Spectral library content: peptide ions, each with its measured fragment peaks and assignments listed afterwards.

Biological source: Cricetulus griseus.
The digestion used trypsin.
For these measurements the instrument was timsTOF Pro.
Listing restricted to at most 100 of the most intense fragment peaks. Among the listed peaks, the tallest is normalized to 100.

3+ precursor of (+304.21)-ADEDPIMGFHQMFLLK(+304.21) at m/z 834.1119
- (110.072, 31) <Imm-H>
- (120.082, 23) <Imm-F>
- (155.095, 10)
- (159.088, 4)
- (167.078, 3)
- (175.096, 2)
- (183.149, 4)
- (187.099, 2)
- (193.126, 2)
- (201.136, 2)
- (229.101, 2)
- (230.171, 2)
- (253.244, 61)
- (257.256, 66)
- (259.264, 75)
- (263.278, 83)
- (265.284, 66)
- (271.144, 3)
- (275.150, 3)
- (277.130, 2)
- (293.182, 2)
- (313.170, 2)
- (331.167, 4)
- (341.158, 2)
- (345.118, 1)
- (345.287, 3)
- (355.204, 2)
- (367.209, 4)
- (379.164, 1)
- (451.321, 7) <y1>
- (465.245, 1)
- (487.268, 1)
- (491.281, 2) <b2>
- (544.233, 1) <internal-FHQM>
- (562.338, 1)
- (564.397, 7) <y2>
- (601.262, 2)
- (619.321, 1)
- (636.307, 1)
- (637.787, 1)
- (677.487, 7) <y3>
- (683.340, 1)
- (684.359, 2)
- (691.428, 6)
- (734.355, 2)
- (735.348, 25) <b4>
- (759.366, 6)
- (763.359, 1)
- (770.393, 3)
- (772.397, 1)
- (778.445, 2)
- (824.554, 12) <y4>
- (827.468, 1)
- (828.431, 2) <precursor-NH3³⁺>
- (828.877, 1)
- (832.398, 4) <b5>
- (843.497, 1)
- (883.991, 3)
- (889.537, 4)
- (898.431, 2)
- (912.925, 2)
- (917.487, 3) <a6>
- (926.422, 1)
- (945.484, 8) <b6>
- (955.599, 8) <y5>
- (993.460, 1)
- (1044.832, 1)
- (1060.586, 2)
- (1078.531, 1)
- (1084.655, 2)
- (1090.588, 1)
- (1105.528, 2)
- (1133.547, 5) <b8>
- (1135.560, 1)
- (1220.728, 7) <y7>
- (1280.623, 2) <b9>
- (1417.676, 14) <b10>
- (1424.818, 5) <y9>
- (1434.695, 9)
- (1545.734, 28) <b11>
- (1556.833, 4)
- (1648.759, 2)
- (1664.980, 8)
- (1670.488, 3)
- (1676.765, 9) <b12>
- (1765.971, 10) <y12>
- (1796.863, 3)
- (1823.839, 5) <b13>
- (1936.920, 7) <b14>
- (2050.013, 9) <b15>
- (2171.279, 1)
- (2186.185, 1)
- (2196.095, 2)
- (2255.191, 1)
- (2340.184, 6)
- (2344.199, 21)
- (2372.231, 1)
- (2484.367, 5)
- (2500.322, 100) <precursor>
- (2502.263, 1)
ID confidence: 99%

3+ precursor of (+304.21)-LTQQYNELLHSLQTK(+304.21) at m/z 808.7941
- (101.072, 4) <Imm-Q>
- (110.072, 39) <Imm-H>
- (136.077, 36) <Imm-Y>
- (173.132, 5)
- (180.078, 2)
- (195.079, 6)
- (197.106, 3)
- (212.104, 6)
- (225.101, 5)
- (230.114, 3)
- (239.133, 3)
- (253.244, 67)
- (255.252, 84)
- (257.129, 6)
- (257.258, 84)
- (259.264, 89)
- (261.270, 76)
- (265.284, 94)
- (267.292, 97)
- (291.178, 3)
- (293.150, 5)
- (303.157, 4)
- (333.158, 3)
- (338.187, 2)
- (357.166, 5)
- (390.302, 3) <a1>
- (397.144, 2)
- (399.204, 2)
- (418.299, 9) <b1>
- (431.187, 2)
- (451.319, 8) <y1>
- (459.334, 4)
- (471.255, 3)
- (500.300, 3) <y6-H2O²⁺>
- (501.296, 2)
- (519.341, 7) <b2>
- (552.364, 16) <y2>
- (565.843, 4) <y7²⁺>
- (585.317, 2)
- (647.402, 12) <b3>
- (663.399, 5) <y3-NH3>
- (680.419, 22) <y3>
- (747.466, 2) <a4>
- (775.461, 26) <b4>
- (793.506, 19) <y4>
- (815.318, 2)
- (839.444, 2)
- (857.451, 2)
- (862.488, 2)
- (863.485, 4)
- (874.528, 2)
- (880.538, 39) <y5>
- (932.559, 2)
- (938.519, 18) <b5>
- (945.504, 2)
- (975.564, 2)
- (999.585, 3) <y6-H2O>
- (1000.630, 4)
- (1017.592, 37) <y6>
- (1024.570, 2) <a6>
- (1052.566, 6) <b6>
- (1111.646, 2)
- (1116.618, 2)
- (1123.621, 4)
- (1130.688, 4) <y7>
- (1133.626, 9)
- (1153.618, 2) <a7>
- (1164.582, 3) <b7-NH3>
- (1181.605, 41) <b7>
- (1218.690, 2)
- (1243.741, 2)
- (1277.666, 2) <b8-NH3>
- (1294.690, 16) <b8>
- (1363.802, 2)
- (1407.784, 4) <b9>
- (1516.840, 5) <a10>
- (1544.837, 12) <b10>
- (1603.862, 5) <a11>
- (1614.916, 16)
- (1617.915, 6)
- (1631.868, 18) <b11>
- (1726.941, 6) <b12-H2O>
- (1743.941, 4)
- (1761.979, 2)
- (1777.958, 2) <y12>
- (1845.012, 2)
- (1872.007, 7)
- (1956.041, 3) <b14-H2O>
- (1974.045, 2) <b14>
- (2007.075, 5) <y14>
- (2119.163, 2)
- (2195.196, 2)
- (2247.224, 2)
- (2251.222, 4)
- (2253.203, 6)
- (2263.239, 20)
- (2266.259, 6)
- (2269.245, 25)
- (2406.354, 34)
- (2424.369, 100) <precursor>
ID confidence: 99%